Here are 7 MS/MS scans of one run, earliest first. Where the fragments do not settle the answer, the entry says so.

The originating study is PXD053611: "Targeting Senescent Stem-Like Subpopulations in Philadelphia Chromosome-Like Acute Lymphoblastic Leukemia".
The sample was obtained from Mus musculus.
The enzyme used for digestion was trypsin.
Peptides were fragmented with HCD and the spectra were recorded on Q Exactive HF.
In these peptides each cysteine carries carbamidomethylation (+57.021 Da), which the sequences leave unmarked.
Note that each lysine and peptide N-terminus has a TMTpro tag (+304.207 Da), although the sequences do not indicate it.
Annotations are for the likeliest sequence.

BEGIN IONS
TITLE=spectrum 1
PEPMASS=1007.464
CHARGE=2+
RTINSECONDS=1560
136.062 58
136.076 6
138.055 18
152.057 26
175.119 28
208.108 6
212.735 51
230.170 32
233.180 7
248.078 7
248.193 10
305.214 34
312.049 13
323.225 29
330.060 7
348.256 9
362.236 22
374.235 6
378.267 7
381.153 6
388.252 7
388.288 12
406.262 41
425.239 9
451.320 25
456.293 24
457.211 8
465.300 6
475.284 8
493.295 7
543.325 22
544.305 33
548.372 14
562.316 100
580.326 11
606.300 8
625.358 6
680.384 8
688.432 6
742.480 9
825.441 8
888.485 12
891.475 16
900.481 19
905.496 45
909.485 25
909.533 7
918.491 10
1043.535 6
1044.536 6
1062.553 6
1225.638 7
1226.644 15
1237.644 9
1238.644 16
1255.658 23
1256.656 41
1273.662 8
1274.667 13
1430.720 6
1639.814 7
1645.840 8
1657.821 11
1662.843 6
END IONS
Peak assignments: 175.12 is y_1 | 305.21 is cleaved tag | 378.27 is a_1 | 406.26 is b_1 | 456.29 is y_4 | 465.30 is a_2 | 475.28 is b_2-H2O | 493.30 is b_2 | 543.33 is y_5 | 562.32 is b_3-H3PO4 | 680.38 is y_6 | 905.50 is y_8 | 1255.66 is y_12-H3PO4 | 1256.66 is y_12-H3PO4 isotope
Interpretation: TSS[Phospho]PPSS[Phospho]PQHSPALR as its M+1 isotope
Probability: 0.75
Lower-ranked matches: TSS[Phospho]PPS[Phospho]SPQHSPALR as its M+1 isotope (0.10); TSSPPS[Phospho]S[Phospho]PQHSPALR as its M+1 isotope (0.10)
The fragments leave the site open.

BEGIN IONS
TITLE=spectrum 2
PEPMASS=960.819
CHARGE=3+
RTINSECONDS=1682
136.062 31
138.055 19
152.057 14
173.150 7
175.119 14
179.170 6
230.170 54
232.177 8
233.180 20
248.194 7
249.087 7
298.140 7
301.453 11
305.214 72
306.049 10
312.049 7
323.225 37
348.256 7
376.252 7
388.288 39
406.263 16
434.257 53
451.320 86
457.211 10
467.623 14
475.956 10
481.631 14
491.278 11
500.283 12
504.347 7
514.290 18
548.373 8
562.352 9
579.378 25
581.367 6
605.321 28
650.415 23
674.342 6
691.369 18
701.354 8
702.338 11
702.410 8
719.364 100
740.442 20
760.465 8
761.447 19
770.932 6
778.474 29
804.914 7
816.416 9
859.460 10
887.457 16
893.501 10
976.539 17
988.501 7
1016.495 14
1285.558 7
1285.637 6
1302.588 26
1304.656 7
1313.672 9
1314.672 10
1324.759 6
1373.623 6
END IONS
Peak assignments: 298.14 is internal PAE | 305.21 is cleaved tag | 451.32 is y_1 | 491.28 is b_2 | 504.35 is internal AK | 562.35 is y_2-NH3 | 579.38 is y_2 | 605.32 is b_3 | 650.42 is y_3 | 691.37 is a_4 | 701.35 is b_4-H2O | 702.34 is b_4-NH3 | 719.36 is b_4 | 740.44 is y_8-H3PO4++ | 760.47 is y_4-H2O | 761.45 is y_4-NH3 | 778.47 is y_4 | 816.42 is b_5 | 859.46 is a_6 | 887.46 is b_6 | 893.50 is y_5 | 976.54 is y_6-H3PO4 | 988.50 is a_7 | 1016.50 is b_7 | 1285.56 is b_10-NH3 | 1302.59 is b_10 | 1373.62 is b_11
Interpretation: DANNPAENGDAKT[Phospho]DQAQK as its M+1 isotope
Probability: 0.98

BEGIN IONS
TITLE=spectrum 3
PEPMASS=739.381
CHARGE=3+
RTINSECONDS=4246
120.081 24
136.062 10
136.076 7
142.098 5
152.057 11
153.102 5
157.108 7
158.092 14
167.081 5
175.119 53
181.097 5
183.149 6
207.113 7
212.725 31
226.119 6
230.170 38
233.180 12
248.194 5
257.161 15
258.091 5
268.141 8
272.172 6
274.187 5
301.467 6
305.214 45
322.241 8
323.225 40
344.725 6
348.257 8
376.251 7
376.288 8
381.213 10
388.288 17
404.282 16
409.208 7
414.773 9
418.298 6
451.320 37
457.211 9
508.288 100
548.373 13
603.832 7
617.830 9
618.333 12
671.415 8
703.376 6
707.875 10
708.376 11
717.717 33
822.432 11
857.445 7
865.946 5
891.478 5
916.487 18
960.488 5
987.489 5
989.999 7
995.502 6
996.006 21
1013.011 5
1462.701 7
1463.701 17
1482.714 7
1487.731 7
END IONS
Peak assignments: 120.08 is immonium F | 157.11 is y_1-H2O | 158.09 is y_1-NH3 | 175.12 is y_1 | 257.16 is y_2-NH3 | 274.19 is y_2 | 305.21 is cleaved tag | 344.73 is b_3++ | 376.29 is a_1 | 404.28 is b_1 | 508.29 is y_4 | 617.83 is b_8++ | 618.33 is b_8++ isotope | 671.42 is b_3-NH3 | 916.49 is y_8-CH4SO | 1462.70 is y_13-CH4SO | 1463.70 is y_13-CH4SO isotope
Interpretation: VQRPCTSTPM[Oxidation]IDSFVR as its M+2 isotope
Probability: 0.60

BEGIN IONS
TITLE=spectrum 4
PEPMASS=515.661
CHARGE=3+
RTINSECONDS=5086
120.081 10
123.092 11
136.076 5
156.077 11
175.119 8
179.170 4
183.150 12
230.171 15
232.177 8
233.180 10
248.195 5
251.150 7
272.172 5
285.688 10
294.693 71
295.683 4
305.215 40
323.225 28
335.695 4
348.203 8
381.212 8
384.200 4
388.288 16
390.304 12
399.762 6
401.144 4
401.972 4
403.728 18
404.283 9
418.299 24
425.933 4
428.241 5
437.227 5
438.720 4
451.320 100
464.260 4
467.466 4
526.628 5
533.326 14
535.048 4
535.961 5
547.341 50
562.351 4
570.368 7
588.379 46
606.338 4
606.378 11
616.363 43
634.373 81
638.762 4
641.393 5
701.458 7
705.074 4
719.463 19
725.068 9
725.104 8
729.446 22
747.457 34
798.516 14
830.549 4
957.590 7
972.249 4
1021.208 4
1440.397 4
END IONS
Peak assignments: 251.15 is internal LH | 294.69 is y_2++ | 305.22 is cleaved tag | 348.20 is internal PLH | 390.30 is a_1 | 399.76 is y_4++ | 418.30 is b_1 | 451.32 is y_1 | 547.34 is b_2 | 570.37 is y_2-H2O | 588.38 is y_2 | 606.38 is a_3 | 616.36 is b_3-H2O | 634.37 is b_3 | 701.46 is y_3 | 719.46 is a_4 | 729.45 is b_4-H2O | 747.46 is b_4 | 798.52 is y_4 | 957.59 is b_6
Interpretation: LESLPLHK
Probability: 0.99

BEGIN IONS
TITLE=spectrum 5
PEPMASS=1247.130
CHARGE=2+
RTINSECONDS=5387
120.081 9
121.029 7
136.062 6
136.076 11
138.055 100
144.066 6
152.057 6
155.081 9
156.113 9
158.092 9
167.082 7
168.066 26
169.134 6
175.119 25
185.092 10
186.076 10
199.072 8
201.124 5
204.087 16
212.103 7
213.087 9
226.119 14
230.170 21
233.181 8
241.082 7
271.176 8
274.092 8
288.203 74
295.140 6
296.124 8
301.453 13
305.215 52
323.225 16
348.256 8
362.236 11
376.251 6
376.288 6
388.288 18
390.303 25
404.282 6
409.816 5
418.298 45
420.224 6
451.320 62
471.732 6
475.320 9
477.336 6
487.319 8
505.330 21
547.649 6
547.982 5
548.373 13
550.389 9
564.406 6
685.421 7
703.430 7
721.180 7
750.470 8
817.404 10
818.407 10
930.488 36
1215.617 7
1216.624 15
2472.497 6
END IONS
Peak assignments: 158.09 is y_1-NH3 | 175.12 is y_1 | 271.18 is y_2-NH3 | 288.20 is y_2 | 305.22 is cleaved tag | 390.30 is a_1 | 418.30 is b_1 | 477.34 is a_2 | 487.32 is b_2-H2O | 505.33 is b_2 | 685.42 is b_4-H2O | 703.43 is b_4 | 817.40 is y_7 | 818.41 is y_7 isotope | 930.49 is y_8 | 1215.62 is y_11 | 1216.62 is y_11 isotope
Interpretation: LSPTPSM[Oxidation]QDGLDLPSETDLR as its M+1 isotope
Probability: 0.85
Lower-ranked matches: LSPTP[Oxidation]SMQDGLDLPSETDLR as its M+1 isotope (0.05)
The fragments leave the site open.

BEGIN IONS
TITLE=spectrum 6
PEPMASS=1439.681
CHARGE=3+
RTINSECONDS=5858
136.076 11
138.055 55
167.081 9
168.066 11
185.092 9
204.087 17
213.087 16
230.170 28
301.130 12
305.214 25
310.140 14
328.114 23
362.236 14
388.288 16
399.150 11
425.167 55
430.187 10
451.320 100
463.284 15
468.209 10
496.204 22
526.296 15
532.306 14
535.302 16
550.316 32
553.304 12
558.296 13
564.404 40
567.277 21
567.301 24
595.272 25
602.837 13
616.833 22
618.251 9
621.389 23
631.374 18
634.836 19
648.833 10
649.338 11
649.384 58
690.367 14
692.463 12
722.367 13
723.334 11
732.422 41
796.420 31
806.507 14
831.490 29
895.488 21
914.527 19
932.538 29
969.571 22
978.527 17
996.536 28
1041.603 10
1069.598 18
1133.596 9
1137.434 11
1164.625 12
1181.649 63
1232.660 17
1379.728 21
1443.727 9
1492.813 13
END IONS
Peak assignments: 136.08 is immonium Y | 185.09 is internal PD-CO | 213.09 is internal PD | 301.13 is internal HY | 305.21 is cleaved tag | 310.14 is internal PPD | 328.11 is internal PDD | 362.24 is b_1 | 399.15 is internal PDDA | 425.17 is internal PPDD | 451.32 is y_1 | 463.28 is b_2 | 496.20 is internal PPDDA | 532.31 is b_3-H2O | 550.32 is b_3 | 558.30 is b_8-H2O++ | 564.40 is y_2 | 567.30 is b_8++ | 595.27 is internal PPDDAV | 618.25 is internal PDYNQ | 621.39 is a_4 | 631.37 is b_4-H2O | 648.83 is b_9++ | 649.34 is b_9++ isotope | 649.38 is b_4 | 692.46 is y_3 | 722.37 is b_10++ | 732.42 is b_5-CH4SO | 796.42 is b_5 | 806.51 is y_4 | 831.49 is b_6-CH4SO | 895.49 is b_6 | 932.54 is b_7-CH4SO | 969.57 is y_5 | 978.53 is b_7-H2O | 996.54 is b_7 | 1069.60 is b_8-CH4SO | 1133.60 is b_8 | 1164.63 is y_7-NH3 | 1181.65 is y_7 | 1232.66 is b_9-CH4SO | 1379.73 is b_10-CH4SO | 1443.73 is b_10 | 1492.81 is b_11-CH4SO
Interpretation: GTSVM[Oxidation]VTHYFLPPDDAVQS[Phospho]DDDSGTVPDYNQLK as its M+1 isotope
Probability: 0.40
Lower-ranked matches: GTSVM[Oxidation]VTHYFLPPDDAVQSDDDS[Phospho]GTVPDYNQLK as its M+1 isotope (0.40); GTSVM[Oxidation]VTHYFLPPDDAVQSDDDSGT[Phospho]VPDYNQLK as its M+1 isotope (0.15)
The fragments leave the site open.

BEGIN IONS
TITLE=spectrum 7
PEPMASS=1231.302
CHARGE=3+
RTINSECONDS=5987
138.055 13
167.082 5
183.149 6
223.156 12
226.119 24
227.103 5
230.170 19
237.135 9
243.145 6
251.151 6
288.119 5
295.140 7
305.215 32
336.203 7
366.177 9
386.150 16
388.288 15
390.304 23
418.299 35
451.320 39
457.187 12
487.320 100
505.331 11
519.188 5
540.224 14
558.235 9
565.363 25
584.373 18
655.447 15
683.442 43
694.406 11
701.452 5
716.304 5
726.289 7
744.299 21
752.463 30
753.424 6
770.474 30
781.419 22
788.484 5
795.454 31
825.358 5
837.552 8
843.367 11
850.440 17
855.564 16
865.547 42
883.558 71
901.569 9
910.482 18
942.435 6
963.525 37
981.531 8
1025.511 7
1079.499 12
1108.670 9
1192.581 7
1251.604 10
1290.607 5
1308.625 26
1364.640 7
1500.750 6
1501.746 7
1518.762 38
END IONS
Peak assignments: 223.16 is internal HI-CO | 226.12 is internal PQ | 227.10 is internal PE | 237.14 is internal VH | 251.15 is internal HI | 288.12 is internal TGE | 305.22 is cleaved tag | 336.20 is internal VVH | 386.15 is internal PQC | 390.30 is a_1 | 418.30 is b_1 | 451.32 is y_1 | 457.19 is internal PQCA | 487.32 is b_2-H3PO4 | 558.24 is internal PQCAT | 565.36 is y_2 | 584.37 is b_3-H3PO4 | 683.44 is b_4-H3PO4 | 694.41 is y_3 | 753.42 is a_4 | 770.47 is b_5-H3PO4 | 781.42 is b_4 | 795.45 is y_4 | 850.44 is b_5-H2O | 883.56 is b_6-H3PO4 | 910.48 is y_5 | 963.53 is b_6-H2O | 981.53 is b_6 | 1025.51 is y_6 | 1108.67 is b_8-H3PO4 | 1251.60 is y_8 | 1290.61 is y_9-H2O | 1308.63 is y_9 | 1500.75 is y_11-H2O | 1501.75 is y_11-NH3 | 1518.76 is y_11
Interpretation: IS[Phospho]PVSLPQCATGEVVHIPIGPEDDTENK as its M+1 isotope
Probability: 0.90